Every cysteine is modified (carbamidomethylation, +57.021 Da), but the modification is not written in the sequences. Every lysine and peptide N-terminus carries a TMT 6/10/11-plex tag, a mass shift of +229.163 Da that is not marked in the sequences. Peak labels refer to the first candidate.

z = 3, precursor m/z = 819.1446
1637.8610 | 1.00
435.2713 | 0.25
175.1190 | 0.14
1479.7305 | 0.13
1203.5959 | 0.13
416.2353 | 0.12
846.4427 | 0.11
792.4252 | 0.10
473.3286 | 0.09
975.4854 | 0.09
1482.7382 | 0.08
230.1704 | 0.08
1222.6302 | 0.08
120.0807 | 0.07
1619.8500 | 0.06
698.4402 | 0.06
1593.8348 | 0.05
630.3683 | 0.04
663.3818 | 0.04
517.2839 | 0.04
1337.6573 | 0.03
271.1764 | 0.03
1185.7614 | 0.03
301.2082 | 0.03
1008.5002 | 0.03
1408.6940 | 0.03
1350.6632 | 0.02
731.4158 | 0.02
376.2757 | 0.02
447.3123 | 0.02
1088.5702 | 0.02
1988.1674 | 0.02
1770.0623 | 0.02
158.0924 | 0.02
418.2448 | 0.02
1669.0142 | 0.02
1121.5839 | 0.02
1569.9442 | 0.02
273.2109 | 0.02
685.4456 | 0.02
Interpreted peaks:
cleaved tag: 230.1704
y1: 376.2757
y2: 473.3286
b4: 685.4456
y4: 698.4402
Rank 1: TILQGSSEGTGLSALLPQPK
Reliability: 60%
Precursor neutral mass: 2454.412 Da

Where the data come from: In terms of species, the sample is from Homo sapiens. Experimental condition: material: esophageal biopsy; multiplexed: Barrett's esophagus, paired adjacent normal and non-Barrett's control biopsies. The digestion used trypsin. Data were collected on Q Exactive HF-X. Multiply charged fragments may be listed at their singly charged m/z, since the data were charge-deconvoluted.